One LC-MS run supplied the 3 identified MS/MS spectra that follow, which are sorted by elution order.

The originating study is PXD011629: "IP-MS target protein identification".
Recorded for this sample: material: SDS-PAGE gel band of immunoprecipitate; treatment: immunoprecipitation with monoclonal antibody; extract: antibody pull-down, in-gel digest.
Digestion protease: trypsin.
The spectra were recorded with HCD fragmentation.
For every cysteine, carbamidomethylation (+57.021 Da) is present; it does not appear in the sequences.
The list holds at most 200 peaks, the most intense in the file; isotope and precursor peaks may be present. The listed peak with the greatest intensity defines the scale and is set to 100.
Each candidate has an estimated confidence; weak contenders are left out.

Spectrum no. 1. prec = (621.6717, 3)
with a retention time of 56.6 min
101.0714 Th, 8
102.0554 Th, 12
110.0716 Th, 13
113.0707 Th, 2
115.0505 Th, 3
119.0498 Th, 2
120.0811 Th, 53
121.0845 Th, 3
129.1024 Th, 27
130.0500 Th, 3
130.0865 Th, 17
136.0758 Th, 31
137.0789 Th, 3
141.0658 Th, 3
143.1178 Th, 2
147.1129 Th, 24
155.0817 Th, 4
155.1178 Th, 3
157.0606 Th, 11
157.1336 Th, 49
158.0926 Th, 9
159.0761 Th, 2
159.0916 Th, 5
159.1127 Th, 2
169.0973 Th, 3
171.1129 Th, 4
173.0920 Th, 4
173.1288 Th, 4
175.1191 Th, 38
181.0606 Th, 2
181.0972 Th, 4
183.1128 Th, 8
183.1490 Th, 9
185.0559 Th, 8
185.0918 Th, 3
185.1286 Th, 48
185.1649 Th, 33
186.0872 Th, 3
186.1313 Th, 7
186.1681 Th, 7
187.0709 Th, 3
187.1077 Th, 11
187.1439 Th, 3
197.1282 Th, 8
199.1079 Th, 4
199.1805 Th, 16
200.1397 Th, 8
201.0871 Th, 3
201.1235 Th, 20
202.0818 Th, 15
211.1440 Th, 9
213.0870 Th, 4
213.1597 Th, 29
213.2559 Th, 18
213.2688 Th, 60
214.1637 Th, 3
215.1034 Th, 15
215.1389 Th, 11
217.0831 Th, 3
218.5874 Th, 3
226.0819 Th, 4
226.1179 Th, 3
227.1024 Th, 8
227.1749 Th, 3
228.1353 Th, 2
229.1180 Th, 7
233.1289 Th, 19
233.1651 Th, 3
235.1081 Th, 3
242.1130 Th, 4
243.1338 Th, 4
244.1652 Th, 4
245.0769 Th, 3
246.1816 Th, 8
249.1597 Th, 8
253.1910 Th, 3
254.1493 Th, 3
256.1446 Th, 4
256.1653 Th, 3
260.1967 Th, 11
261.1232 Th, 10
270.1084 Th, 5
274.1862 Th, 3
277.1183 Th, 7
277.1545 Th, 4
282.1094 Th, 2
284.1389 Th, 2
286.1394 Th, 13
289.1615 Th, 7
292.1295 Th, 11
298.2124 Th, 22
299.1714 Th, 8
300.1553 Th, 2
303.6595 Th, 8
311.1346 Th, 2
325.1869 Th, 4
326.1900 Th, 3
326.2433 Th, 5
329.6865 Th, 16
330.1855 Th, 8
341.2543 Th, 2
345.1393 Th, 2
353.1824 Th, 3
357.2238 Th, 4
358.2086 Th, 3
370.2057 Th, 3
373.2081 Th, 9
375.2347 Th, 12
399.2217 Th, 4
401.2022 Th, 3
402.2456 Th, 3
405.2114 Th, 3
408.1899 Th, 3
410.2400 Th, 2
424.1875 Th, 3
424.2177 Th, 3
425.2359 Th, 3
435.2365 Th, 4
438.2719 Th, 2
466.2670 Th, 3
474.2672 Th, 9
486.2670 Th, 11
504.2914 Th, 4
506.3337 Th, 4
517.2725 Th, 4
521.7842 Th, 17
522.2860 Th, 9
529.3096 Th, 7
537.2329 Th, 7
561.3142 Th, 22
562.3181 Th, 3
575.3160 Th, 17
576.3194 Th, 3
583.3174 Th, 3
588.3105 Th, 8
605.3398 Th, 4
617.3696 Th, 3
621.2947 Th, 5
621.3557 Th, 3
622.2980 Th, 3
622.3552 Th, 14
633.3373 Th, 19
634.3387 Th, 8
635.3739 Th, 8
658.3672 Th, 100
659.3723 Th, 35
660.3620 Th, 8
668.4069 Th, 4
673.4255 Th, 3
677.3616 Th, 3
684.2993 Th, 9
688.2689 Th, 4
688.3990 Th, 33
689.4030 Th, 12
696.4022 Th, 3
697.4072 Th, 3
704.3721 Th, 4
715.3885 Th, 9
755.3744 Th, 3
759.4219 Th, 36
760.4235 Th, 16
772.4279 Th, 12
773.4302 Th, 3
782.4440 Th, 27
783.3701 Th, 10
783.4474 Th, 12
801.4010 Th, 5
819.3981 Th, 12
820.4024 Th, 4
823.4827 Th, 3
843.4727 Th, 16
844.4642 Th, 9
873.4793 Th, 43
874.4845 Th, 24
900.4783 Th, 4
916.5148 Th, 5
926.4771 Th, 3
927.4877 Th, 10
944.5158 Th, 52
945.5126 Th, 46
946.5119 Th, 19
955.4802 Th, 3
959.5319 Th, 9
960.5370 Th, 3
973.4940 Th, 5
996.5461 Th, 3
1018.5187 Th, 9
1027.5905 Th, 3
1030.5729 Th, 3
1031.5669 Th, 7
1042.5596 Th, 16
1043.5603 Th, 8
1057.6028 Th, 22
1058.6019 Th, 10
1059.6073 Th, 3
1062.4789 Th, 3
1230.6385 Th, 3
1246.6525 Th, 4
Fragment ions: Imm-Q at 101.0714; Imm-Y at 136.0758; Imm-Y iso1 at 137.0789; y1-NH3 at 158.0926; Imm-W at 159.0916; y1 at 175.1191; a2 at 185.1649; a2 iso1 at 186.1681; b2 at 213.1597; b2 iso1 at 214.1637; y2 at 274.1862; b3 at 326.2433; y5 2+ at 329.6865; y5 2+ iso1 at 330.1855; internal QTD at 345.1393; y3-H2O at 357.2238; y3-NH3 at 358.2086; internal ASLT at 373.2081; y3 at 375.2347; internal SLTP at 399.2217; internal LYQ at 405.2114; y4 at 561.3142; y4 iso1 at 562.3181; b5 at 617.3696; y5 at 658.3672; y5 iso1 at 659.3723; y6 at 759.4219; y6 iso1 at 760.4235; y8 at 959.5319; y8 iso1 at 960.5370; b9-H2O at 973.4940; y9 at 1030.5729; y11 at 1246.6525
Peptide candidates:
* IVLYQTDASLTPWTVR | 0.99
Modified residues: none | Elemental formula: C86H135N21O25 | Monoisotopic mass: 1861.9938 Da

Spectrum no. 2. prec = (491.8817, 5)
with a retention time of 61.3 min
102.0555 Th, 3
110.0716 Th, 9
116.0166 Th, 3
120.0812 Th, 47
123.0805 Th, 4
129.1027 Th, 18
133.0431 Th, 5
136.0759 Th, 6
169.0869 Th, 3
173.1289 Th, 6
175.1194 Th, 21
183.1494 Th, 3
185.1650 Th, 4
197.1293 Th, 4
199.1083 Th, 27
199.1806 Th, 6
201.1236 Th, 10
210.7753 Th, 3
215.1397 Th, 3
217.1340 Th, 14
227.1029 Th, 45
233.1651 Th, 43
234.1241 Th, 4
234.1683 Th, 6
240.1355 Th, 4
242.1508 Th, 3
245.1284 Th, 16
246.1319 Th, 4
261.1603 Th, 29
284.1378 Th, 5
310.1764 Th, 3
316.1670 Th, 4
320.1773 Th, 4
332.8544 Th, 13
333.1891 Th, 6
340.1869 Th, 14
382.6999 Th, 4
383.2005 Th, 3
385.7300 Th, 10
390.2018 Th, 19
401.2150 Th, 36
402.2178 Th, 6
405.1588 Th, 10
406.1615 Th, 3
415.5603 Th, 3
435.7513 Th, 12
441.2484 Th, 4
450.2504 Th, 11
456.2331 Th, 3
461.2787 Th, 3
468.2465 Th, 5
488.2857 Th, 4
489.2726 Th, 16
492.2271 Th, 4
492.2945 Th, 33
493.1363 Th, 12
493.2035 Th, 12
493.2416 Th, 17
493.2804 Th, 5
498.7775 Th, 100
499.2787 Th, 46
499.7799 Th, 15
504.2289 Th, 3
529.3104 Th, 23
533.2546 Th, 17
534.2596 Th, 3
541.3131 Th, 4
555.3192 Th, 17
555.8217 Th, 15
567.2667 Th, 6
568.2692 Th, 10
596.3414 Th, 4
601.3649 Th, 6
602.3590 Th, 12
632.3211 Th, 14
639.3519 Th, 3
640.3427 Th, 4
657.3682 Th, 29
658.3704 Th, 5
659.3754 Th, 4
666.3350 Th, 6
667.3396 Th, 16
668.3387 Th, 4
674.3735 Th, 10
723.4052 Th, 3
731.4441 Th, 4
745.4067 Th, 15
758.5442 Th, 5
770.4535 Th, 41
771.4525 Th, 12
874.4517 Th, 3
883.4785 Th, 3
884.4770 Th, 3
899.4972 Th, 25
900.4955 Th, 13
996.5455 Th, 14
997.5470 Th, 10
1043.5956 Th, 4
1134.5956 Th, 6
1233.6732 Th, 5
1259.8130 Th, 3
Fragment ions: Imm-E at 102.0555; Imm-F at 120.0812; Imm-C(cam) at 133.0431; y1 at 175.1194; internal PE-CO at 199.1083; internal PF-CO at 217.1340; internal PE at 227.1029; a2 at 233.1651; a2 iso1 at 234.1683; internal IQ at 242.1508; internal PF at 245.1284; internal PF iso1 at 246.1319; b2 at 261.1603; y8 3+ at 332.8544; y8 3+ iso1 at 333.1891; internal LPE at 340.1869; y6 2+ at 385.7300; b3 at 390.2018; y3 at 401.2150; y3 iso1 at 402.2178; internal PFC at 405.1588; internal PFC iso1 at 406.1615; y7-H2O 2+ at 441.2484; y7 2+ at 450.2504; a4 at 461.2787; internal PEIQ at 468.2465; b4 at 489.2726; y8 2+ at 498.7775; y8 2+ iso1 at 499.2787; y8 2+ iso2 at 499.7799; internal PFCV at 504.2289; y4 at 529.3104; internal KPFC at 533.2546; internal KPFC iso1 at 534.2596; y9 2+ at 555.3192; y9 2+ iso1 at 555.8217; internal PEIQK at 596.3414; b5 at 602.3590; y5-H2O at 639.3519; y5-NH3 at 640.3427; y5 at 657.3682; y5 iso1 at 658.3704; y5 iso2 at 659.3754; y6 at 770.4535; y6 iso1 at 771.4525; y7 at 899.4972; y7 iso1 at 900.4955; y8 at 996.5455; y8 iso1 at 997.5470; b9 at 1134.5956; b10 at 1233.6732
Peptide candidates:
* FLEVIKPFCVILPEIQKPER | 0.99
Modified residues: only the fixed ones | Elemental formula: C116H187N27O29S | Monoisotopic mass: 2454.3709 Da

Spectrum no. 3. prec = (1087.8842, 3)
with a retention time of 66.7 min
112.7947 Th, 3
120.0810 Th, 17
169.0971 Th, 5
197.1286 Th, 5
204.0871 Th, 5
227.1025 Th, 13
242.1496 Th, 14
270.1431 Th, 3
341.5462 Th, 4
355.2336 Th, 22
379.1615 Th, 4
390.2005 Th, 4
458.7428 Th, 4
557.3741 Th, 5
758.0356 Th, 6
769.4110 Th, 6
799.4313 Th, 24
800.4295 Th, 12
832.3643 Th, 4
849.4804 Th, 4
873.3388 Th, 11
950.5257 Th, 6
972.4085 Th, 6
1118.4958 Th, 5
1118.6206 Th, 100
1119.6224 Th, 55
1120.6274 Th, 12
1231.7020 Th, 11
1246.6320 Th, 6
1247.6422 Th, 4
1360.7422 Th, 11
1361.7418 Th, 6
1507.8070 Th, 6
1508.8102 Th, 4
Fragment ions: Imm-F at 120.0810; internal PA at 169.0971; internal PE at 227.1025; b2 at 242.1496; internal TPA at 270.1431; b3 at 355.2336; internal ELF at 390.2005; y5 at 557.3741; b7 at 769.4110; y7 at 849.4804; y8 at 950.5257; y10 at 1118.6206; y10 iso1 at 1119.6224; y10 iso2 at 1120.6274; y11 at 1231.7020; y12 at 1360.7422; y12 iso1 at 1361.7418; y13 at 1507.8070; y13 iso1 at 1508.8102
Peptide candidates:
* QLLPESTPAGNQEM(+15.99)ELFELPATYEIGIVR | 0.90
Modified residues: oxidation on M14 | Elemental formula: C145H229N35O48S | Monoisotopic mass: 3260.6275 Da